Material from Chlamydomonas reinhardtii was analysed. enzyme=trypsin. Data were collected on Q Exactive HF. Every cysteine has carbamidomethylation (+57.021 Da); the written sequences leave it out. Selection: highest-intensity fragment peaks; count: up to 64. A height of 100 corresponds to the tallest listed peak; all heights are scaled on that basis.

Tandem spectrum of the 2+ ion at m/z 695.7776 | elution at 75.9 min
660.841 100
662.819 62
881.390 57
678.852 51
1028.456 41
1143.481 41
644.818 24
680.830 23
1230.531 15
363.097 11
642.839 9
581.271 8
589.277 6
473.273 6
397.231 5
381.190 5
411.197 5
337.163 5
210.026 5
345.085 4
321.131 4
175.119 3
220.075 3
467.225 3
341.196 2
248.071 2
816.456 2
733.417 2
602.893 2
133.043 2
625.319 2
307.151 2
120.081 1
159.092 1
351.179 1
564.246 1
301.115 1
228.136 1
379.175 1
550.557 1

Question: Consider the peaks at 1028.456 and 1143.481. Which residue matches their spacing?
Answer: gap=115.025; residue=aspartate (D); residue mass=115.027

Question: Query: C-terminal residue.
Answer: The residue is arginine (R).

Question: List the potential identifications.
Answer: CSDFWNNYER (99%)

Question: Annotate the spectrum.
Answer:
ion	m/z
y6	881.390
y7	1028.456
y8	1143.481
y9	1230.531
b3	363.097
y4	581.271
b3-18	345.085
y1	175.119
a2	220.075
y3	467.225
b2	248.071
a1	133.043
imm. F	120.081
imm. W	159.092
y4-17	564.246

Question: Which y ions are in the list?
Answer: y1, y3, y4, y6, y7, y8 and y9.

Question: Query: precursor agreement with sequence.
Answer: Calculation gives m/z 695.7777, hence an error of -0.1 ppm.

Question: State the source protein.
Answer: Glycoside hydrolase (CHLRE_03g171050v5, A0A2K3DX29), residues 69 to 78.

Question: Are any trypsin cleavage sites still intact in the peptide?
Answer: None were missed.